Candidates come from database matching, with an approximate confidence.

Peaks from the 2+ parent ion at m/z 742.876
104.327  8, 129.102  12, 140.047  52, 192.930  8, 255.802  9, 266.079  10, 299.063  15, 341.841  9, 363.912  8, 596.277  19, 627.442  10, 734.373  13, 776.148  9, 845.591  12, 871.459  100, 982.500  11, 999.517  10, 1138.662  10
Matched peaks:
871.459 → y8
999.517 → y9 +Q
982.500 → b9
596.277 → b5-H2O
734.373 → p-NH3++
ID: ENNKQPISAEAQR
Certainty: good, 90%
Modifications: none
Formula: C60H101N21O23
Calculated monoisotopic mass: 1483.7379 Da
Intensity explained: 47%
Bonds covered: 3 of 12
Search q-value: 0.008
Source protein: Peptidase M3A/M3B catalytic domain-containing protein (NEMVEDRAFT_v1g178888, A7RJZ8)
Protein's organism: Nematostella vectensis
Order not shown by the fragments: E1-K4, P6-A9, E10-R13

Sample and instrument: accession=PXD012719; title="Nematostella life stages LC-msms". The sample was sourced from Nematostella vectensis. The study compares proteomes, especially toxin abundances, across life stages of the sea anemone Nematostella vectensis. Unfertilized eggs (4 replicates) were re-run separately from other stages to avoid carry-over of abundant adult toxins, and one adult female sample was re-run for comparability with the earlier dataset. The peptides come from proteins digested with trypsin. Spectra were acquired by HCD fragmentation; the instrument was Q Exactive.